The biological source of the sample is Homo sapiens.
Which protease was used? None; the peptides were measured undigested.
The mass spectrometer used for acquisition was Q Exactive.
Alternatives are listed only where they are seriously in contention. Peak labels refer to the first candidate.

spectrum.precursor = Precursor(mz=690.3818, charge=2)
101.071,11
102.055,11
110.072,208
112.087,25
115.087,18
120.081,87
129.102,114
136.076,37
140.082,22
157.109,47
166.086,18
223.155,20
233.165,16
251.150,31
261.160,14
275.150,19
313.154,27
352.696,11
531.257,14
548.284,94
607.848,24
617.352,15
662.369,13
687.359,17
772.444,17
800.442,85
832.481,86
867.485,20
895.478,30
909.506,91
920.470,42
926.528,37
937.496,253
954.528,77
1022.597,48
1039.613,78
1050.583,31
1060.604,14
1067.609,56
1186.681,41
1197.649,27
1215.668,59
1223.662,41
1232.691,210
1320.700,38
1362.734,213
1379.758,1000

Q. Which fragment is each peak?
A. y1 +F = 166.086, y2 +F = 313.154, y6 = 832.481, y8 +ID = 1060.604, y9 +Y = 1223.662, b4 = 548.284, b5 2+ +R = 352.696, b7 +IH = 954.528, b8 +I = 1067.609, b9 2+ +F = 607.848, b4-NH3 = 531.257, b5-NH3 = 687.359, b6-NH3 = 800.442, b7-NH3 = 937.496, b8-NH3 = 1050.583, b9-NH3 = 1197.649, a7 = 926.528, a8 = 1039.613, precursor = 1379.758, immonium H = 110.072, immonium R-NH3 = 112.087, immonium F = 120.081, immonium Y = 136.076

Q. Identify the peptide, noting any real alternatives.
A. {"RYIDRIHIFF": "99%"}

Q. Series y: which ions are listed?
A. y1, y2, y6, y8 and y9.

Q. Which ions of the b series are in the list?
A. b4, b5, b7, b8 and b9.